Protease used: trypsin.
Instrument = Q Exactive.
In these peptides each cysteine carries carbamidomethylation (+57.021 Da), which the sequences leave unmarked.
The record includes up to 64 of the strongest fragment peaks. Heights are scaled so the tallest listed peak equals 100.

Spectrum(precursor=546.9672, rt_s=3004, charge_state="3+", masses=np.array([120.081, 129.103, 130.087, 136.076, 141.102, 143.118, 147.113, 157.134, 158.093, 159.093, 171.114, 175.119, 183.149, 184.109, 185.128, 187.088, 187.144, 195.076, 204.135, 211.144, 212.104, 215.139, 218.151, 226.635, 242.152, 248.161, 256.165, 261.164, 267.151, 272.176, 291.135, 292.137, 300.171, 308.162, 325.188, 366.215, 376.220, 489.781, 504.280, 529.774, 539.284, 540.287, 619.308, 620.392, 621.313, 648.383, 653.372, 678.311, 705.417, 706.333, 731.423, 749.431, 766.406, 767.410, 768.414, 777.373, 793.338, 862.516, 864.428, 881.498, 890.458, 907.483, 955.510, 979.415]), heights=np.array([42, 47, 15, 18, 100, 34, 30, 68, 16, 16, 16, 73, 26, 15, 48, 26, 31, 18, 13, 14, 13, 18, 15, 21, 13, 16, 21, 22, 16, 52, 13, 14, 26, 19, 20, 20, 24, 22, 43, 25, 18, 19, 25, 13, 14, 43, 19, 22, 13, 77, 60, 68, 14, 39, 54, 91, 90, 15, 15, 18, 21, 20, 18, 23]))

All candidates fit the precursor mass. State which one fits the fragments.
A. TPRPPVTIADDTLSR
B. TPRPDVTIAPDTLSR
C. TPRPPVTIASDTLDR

Option C, TPRPPVTIASDTLDR. Series b and y, matched ions: 8 for A, 3 for B and 10 for C.

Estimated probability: 0.99
Peak annotations: y7 = 777.373, y6 = 706.333, y1 = 175.119, b7 = 749.431, b7-H2O = 731.423, y4 = 504.280, b6 = 648.383, y5 = 619.308, b4^2 = 226.635, y8 = 890.458, b7-H2O^2 = 366.215, a2 = 171.114, y1-NH3 = 158.093, b8 = 862.516, a6 = 620.392